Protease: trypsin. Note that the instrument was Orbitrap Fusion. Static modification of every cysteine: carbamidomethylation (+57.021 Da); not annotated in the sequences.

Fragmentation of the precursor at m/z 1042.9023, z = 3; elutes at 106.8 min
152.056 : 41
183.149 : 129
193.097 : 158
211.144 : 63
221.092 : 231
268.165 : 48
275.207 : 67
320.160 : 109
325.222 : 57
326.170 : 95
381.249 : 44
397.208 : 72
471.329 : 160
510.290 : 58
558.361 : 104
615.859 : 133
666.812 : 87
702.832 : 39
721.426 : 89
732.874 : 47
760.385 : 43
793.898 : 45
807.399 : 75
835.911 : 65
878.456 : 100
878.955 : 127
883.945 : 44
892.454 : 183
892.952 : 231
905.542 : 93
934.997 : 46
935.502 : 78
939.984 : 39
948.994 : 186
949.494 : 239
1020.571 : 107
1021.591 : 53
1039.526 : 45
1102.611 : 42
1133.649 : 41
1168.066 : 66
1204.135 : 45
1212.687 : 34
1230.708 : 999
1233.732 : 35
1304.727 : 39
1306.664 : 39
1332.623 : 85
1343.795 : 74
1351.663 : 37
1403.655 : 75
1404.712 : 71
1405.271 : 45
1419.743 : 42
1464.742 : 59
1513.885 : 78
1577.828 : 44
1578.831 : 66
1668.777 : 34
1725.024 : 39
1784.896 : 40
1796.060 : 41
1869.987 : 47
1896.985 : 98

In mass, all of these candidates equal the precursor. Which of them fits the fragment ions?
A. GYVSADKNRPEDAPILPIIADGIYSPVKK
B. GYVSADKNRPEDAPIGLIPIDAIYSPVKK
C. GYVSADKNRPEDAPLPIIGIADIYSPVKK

Option B. Matched b and y ions per candidate: 11 for A, 21 for B and 13 for C.

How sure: 0.99
Fragment matches:
183.15 → PI-28 internal
193.10 → a_2
211.14 → PI internal
221.09 → b_2
268.17 → PIG internal
275.21 → y_2
320.16 → b_3
325.22 → PVK internal
326.17 → PID internal
381.25 → PIGL internal
397.21 → DAPI internal
471.33 → y_4
510.29 → PIDAI internal
558.36 → y_5
615.86 → y_11^2+
666.81 → b_12^2+
721.43 → y_6
807.40 → b_15^2+
835.91 → b_16^2+
883.95 → b_17-17^2+
892.45 → b_17^2+
892.95 → b_17^2+ iso1
905.54 → y_8
939.98 → b_18-18^2+
948.99 → b_18^2+
949.49 → b_18^2+ iso1
1020.57 → y_9
1133.65 → y_10
1212.69 → y_11-18
1230.71 → y_11
1332.62 → b_12
1343.80 → y_12
1403.66 → b_13
1513.89 → y_14
1896.99 → b_18